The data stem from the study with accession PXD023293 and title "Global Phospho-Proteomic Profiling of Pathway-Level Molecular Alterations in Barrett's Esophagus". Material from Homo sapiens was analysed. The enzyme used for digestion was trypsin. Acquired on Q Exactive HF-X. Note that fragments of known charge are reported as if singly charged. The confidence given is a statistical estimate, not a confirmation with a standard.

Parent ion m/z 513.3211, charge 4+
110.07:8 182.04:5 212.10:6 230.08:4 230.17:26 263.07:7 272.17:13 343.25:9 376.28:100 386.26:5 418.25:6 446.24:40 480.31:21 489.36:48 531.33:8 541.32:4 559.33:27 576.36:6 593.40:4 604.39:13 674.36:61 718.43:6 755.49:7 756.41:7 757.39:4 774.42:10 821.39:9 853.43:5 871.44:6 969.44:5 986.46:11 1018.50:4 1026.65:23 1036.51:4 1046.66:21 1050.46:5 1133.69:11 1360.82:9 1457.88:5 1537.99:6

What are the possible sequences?
[+229.1629]-IHIPGGLSPESK[+229.1629]K[+229.1629] (prob. 99%)

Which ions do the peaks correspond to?
376.28 y1 +K[+229.1629] | 1046.66 y5 | 1133.69 y6 +S | 1360.82 y9 +GGL | 1457.88 y10 +P | 343.25 b1 +[+229.1629]-I | 480.31 b2 +H | 593.40 b3 +I | 212.10 internal PGG | 110.07 Imm-H | 230.17 cleaved tag

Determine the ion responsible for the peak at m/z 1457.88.
The signal at m/z 1457.88 corresponds to y10, namely the last 10 residues (PGGLSPESKK), charge 1+.

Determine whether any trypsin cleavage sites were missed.
1 missed: after K12.

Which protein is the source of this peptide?
Selenocysteine-specific elongation factor (EEFSEC, P57772), residues 530 to 542.

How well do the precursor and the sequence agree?
The theoretical value, m/z 513.3212, yields a relative error of -0.1 ppm.